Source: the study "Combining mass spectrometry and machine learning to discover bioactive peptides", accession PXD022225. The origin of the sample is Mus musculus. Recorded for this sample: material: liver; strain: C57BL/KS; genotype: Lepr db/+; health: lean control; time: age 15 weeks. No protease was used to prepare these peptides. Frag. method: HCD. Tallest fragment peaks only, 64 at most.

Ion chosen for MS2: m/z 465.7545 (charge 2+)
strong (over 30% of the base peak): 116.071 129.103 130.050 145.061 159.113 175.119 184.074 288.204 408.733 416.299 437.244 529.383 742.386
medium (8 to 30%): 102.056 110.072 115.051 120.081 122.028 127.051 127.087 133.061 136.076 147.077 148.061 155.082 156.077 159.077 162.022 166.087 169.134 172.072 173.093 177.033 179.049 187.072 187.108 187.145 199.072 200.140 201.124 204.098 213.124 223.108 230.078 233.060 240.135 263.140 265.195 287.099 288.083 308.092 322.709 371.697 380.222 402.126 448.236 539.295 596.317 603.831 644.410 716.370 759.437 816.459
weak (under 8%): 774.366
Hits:
* GGGDDLKLR 99%
Elemental formula: C38H67N13O14; Error: +1.5 ppm; Cleavages seen: 8 of 8; Protein match: Core-binding factor subunit beta (Cbfb, Q08024); Residues: 179-187; Precursor neutral mass: 929.494 Da; Order not fixed by the main ion series: none
Interpreted peaks: 115.051 -> b2 | 172.072 -> b3 | 175.119 -> y1 | 230.078 -> internal GGD | 265.195 -> y4++ | 287.099 -> b4 | 288.083 -> internal GDD | 288.204 -> y2 | 322.709 -> y5++ | 380.222 -> y6++ | 402.126 -> b5 | 408.733 -> y7++ | 416.299 -> y3 | 437.244 -> y8++ | 529.383 -> y4 | 644.410 -> y5 | 759.437 -> y6 | 816.459 -> y7